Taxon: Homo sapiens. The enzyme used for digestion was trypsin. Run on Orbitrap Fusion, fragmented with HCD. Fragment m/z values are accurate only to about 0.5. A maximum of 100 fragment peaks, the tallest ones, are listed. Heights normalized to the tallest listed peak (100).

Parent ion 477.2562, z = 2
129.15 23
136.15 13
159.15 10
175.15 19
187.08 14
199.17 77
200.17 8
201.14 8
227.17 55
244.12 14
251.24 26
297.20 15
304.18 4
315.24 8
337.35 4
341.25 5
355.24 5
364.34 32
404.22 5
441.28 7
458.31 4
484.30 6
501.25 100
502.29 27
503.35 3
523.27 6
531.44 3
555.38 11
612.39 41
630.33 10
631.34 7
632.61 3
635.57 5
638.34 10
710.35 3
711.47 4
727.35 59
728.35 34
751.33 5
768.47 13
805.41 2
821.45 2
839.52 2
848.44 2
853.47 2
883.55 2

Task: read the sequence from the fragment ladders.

Precursor (2+) at m/z 477.2562: neutral mass 952.498 Da.

y series, read from the C-terminus, beginning at water plus a proton (19.018):
y1 175.15: +156.13 = R
y? 404.22: +229.07 = a gap that fits D + N, or K/Q + T (order open)
y? 501.25: +97.03 = P
y? 630.33: +129.08 = E
y? 727.35: +97.02 = P
The last y ion falls 226.16 short of MH+, which corresponds to a gap that fits E + P, or L/I + L/I (order open)

These steps get as far as [226.16 Da]PEP[229.07 Da]R, leaving the gaps open.

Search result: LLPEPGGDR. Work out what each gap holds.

226.16 Da is LL, whose residues add up to 226.168.
229.07 Da is GGD, whose residues add up to 229.070.
Calculated mass 952.498 Da; observed 952.498 Da.

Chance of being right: 0.99
Assignments: y1 (175.15); y4 (404.22); y5 (501.25); y5²⁺ (251.24); y6 (630.33); y7 (727.35); y7²⁺ (364.34); b2 (227.17); y5-NH3 (484.30); y7-NH3 (710.35); y7-H2O²⁺ (355.24); a2 (199.17); a8 (751.33); y5+i (502.29); y7+i (728.35)